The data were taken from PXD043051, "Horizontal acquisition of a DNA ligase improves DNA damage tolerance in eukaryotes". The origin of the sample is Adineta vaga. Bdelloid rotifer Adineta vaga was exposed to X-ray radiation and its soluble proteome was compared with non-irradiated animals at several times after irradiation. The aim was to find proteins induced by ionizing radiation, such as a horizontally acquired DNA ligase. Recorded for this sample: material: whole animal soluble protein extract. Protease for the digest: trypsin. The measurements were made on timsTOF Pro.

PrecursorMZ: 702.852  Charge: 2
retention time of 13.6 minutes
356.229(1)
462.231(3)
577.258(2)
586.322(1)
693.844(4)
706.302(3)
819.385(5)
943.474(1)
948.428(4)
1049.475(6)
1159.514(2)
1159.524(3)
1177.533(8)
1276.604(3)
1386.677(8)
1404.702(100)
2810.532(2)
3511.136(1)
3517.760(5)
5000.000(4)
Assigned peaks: 462.231 y4, 577.258 y5 +D, 706.302 y6 +E, 819.385 y7 +L, 948.428 y8 +E, 1049.475 y9 +T, 1177.533 y10 +Q, 1276.604 y11 +V, 356.229 b3 +KVQ, 586.322 b5 +TE, 943.474 b8 +LED, 1159.524 y10-H2O, 693.844 precursor-H2O++, 1404.702 precursor
Candidate: KVQTELEDSAER - 0.99
Chemical formula: C57H97N17O24; Calculated monoisotopic mass: 1403.6892 Da; Explained intensity: 86%; Cleavages seen: 8 of 11; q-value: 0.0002; Order not fixed by the main ion series: S9-R12